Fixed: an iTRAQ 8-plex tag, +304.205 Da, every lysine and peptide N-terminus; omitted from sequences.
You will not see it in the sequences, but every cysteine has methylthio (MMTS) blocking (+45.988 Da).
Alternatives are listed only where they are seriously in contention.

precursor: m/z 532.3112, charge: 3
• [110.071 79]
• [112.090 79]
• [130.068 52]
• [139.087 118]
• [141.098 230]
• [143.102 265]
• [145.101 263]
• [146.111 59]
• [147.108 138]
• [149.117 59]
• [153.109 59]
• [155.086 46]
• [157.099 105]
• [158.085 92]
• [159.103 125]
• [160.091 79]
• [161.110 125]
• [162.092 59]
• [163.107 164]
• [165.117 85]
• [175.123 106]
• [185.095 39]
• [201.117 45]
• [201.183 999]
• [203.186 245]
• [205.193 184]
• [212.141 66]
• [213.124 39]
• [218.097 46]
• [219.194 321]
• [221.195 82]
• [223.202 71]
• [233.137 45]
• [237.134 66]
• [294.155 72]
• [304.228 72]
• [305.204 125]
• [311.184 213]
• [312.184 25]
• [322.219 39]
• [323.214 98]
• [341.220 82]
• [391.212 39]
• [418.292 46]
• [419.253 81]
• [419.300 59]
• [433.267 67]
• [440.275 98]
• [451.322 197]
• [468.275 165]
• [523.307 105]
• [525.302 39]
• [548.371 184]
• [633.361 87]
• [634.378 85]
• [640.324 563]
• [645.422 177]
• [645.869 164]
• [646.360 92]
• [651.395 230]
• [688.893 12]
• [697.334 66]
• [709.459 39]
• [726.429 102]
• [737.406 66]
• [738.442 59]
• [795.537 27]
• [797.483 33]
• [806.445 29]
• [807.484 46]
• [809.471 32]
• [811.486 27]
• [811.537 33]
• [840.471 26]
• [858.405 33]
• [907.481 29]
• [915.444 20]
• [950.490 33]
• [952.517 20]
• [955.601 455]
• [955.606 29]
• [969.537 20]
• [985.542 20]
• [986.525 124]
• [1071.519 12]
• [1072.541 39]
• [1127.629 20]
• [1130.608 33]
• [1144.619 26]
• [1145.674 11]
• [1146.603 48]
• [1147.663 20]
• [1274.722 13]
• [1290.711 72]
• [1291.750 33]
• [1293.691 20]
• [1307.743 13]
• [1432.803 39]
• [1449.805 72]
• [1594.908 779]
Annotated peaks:
- 1594.908: precursor
- 640.324: b3
- 955.601: y6
- 311.184: int GPR
- 451.322: y1
- 548.371: y2
- 645.422: y3
- 468.275: b1
- 440.275: a1
- 323.214: y3++
- 697.334: b4
- 525.302: b2
- 950.490: b6
- 1144.619: b8
- 1127.629: y8
Candidate sequences:
1. YGDGPRPPK: very strong
Mods: only the fixed ones
Formula: C58[13C]14H115N19[15N]2O19
Calculated monoisotopic mass: 1593.9088 Da
Mass error: +1.8 ppm
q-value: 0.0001
Protein's organism: Homo sapiens
Measured neutral mass: 1593.912 Da
Residues whose order the peaks leave open: P5-R6

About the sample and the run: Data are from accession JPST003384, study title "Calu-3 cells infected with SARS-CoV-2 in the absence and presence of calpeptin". The sample derives from Homo sapiens. Digested with trypsin. Mass spectrometer used: TripleTOF 5600.